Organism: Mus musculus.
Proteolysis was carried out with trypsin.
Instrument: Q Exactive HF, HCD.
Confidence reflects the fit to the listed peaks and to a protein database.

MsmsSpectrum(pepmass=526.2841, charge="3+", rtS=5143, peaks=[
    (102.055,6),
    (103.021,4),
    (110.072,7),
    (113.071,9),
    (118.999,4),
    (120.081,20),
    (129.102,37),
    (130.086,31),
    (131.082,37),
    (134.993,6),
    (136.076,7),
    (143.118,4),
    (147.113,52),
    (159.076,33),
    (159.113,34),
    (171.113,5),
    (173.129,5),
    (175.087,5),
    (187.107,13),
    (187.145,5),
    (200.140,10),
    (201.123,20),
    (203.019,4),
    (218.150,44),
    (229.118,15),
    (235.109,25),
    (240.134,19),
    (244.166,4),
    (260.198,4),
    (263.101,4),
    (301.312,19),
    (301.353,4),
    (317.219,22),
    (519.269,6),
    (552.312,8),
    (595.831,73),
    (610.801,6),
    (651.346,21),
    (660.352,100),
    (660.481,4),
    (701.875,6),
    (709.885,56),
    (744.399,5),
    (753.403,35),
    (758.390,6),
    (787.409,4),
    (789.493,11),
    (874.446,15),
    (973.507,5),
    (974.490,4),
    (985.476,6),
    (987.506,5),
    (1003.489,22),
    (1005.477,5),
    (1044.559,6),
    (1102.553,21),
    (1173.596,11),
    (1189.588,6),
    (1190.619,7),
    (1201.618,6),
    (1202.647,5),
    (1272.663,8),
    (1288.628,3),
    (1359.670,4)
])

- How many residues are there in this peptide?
  It contains 15 residues.

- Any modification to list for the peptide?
  Modifications to report: none.

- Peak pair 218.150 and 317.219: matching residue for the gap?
  The match is valine (V): gap 99.069, residue mass 99.068.

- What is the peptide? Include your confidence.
  ASVESCIRVLSDVAK
Assignment confidence: 0.99

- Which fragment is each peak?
  660.352 (y12++) | 595.831 (y11++) | 709.885 (y13++) | 147.113 (y1) | 218.150 (y2) | 129.102 (y1-H2O) | 131.082 (a2) | 753.403 (y14++) | 159.113 (y3++) | 159.076 (b2) | 130.086 (y1-NH3) | 317.219 (y3) | 651.346 (y12-H2O++) | 201.123 (y2-NH3) | 240.134 (b3-H2O) | 229.118 (internal VE) | 187.107 (internal SV) | 200.140 (y2-H2O) | 552.312 (y10++) | 102.055 (imm(E)) | 744.399 (y14-H2O++) | 171.113 (internal VA) | 143.118 (internal VA-CO)

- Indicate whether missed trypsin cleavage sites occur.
  1, located after R8.

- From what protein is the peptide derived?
  Inositol 1,4,5-trisphosphate-gated calcium channel ITPR1 (Itpr1, P11881), residues 1530 to 1544.